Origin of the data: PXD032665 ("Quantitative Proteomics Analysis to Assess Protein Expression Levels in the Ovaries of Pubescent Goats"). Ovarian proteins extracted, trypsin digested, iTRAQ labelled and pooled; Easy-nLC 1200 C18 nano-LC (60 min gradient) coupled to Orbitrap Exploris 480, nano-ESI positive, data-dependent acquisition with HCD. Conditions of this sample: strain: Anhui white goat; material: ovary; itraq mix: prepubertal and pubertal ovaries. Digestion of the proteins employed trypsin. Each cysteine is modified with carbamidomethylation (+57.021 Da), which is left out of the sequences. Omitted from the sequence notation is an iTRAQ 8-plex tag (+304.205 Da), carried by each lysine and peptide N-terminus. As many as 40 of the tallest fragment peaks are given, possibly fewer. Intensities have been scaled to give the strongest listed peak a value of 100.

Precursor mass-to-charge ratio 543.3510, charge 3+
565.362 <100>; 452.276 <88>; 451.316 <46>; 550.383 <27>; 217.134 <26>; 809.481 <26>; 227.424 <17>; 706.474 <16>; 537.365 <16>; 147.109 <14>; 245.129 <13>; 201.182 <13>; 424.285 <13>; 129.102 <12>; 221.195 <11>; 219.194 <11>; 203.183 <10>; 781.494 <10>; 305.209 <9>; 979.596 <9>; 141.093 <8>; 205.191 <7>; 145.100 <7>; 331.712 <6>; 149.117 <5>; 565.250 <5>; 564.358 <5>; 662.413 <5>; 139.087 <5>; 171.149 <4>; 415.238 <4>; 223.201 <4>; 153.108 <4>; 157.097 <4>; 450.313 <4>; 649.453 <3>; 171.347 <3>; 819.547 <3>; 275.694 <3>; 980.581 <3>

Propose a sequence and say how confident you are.
FIPFIGVVK - 0.99

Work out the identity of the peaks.
129.102 (int(GV-CO)) | 157.097 (int(GV)) | 217.134 (int(PF-CO)) | 245.129 (int(PF)) | 275.694 (y2++) | 305.209 (intact tag) | 424.285 (a1) | 451.316 (y1) | 452.276 (b1) | 537.365 (a2) | 550.383 (y2) | 565.362 (b2) | 649.453 (y3) | 662.413 (b3) | 706.474 (y4) | 809.481 (b4) | 819.547 (y5) | 979.596 (b6)

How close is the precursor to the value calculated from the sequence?
The theoretical m/z is 543.3514, which gives an error of -0.7 ppm.

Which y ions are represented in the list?
y1, y2, y3, y4 and y5.

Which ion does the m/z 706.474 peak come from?
The ion y4 accounts for m/z 706.474: the last 4 residues (GVVK), charge 1+.

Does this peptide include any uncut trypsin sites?
It has none.